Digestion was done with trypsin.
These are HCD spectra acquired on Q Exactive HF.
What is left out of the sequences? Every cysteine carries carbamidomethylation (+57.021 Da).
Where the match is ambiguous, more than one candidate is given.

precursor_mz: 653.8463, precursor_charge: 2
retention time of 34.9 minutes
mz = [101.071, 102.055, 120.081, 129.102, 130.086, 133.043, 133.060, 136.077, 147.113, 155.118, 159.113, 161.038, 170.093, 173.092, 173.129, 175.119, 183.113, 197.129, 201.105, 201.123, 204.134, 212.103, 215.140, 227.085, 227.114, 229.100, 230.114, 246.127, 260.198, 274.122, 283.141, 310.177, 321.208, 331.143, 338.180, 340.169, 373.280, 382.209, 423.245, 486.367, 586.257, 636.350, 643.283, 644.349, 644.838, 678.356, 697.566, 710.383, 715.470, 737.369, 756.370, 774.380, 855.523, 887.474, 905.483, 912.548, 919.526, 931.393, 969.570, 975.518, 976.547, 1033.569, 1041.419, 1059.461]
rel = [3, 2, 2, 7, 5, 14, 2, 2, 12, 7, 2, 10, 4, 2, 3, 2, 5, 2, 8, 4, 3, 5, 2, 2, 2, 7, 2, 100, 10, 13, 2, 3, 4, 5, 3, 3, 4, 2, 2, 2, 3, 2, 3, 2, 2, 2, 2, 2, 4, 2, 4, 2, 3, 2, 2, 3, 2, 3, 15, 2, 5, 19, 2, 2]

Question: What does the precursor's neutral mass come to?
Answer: Taking the proton mass 1.00728 off the m/z and then multiplying by 2 gives 1305.678 Da.

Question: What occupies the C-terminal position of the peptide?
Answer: It is lysine (K).

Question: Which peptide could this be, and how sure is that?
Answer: CIGGGM[+15.9949]GTALILK (prob. 99%)

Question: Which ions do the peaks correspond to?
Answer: y1 = 147.11, y2 = 260.20, y3 = 373.28, y4 = 486.37, y7 = 715.47, y9 = 919.53, y10 = 976.55, y11 = 1033.57, b2 = 274.12, b3 = 331.14, y1-H2O = 129.10, y1-NH3 = 130.09, y8-NH3^2+ = 423.25, y9-CH4SO = 855.52, y10-CH4SO = 912.55, y11-CH4SO = 969.57, a1 = 133.04, a2 = 246.13, prec-H2O^2+ = 644.84, internal TA = 173.09, internal GTA-H2O = 212.10, internal GTA = 230.11

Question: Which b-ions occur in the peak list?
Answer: b2 and b3.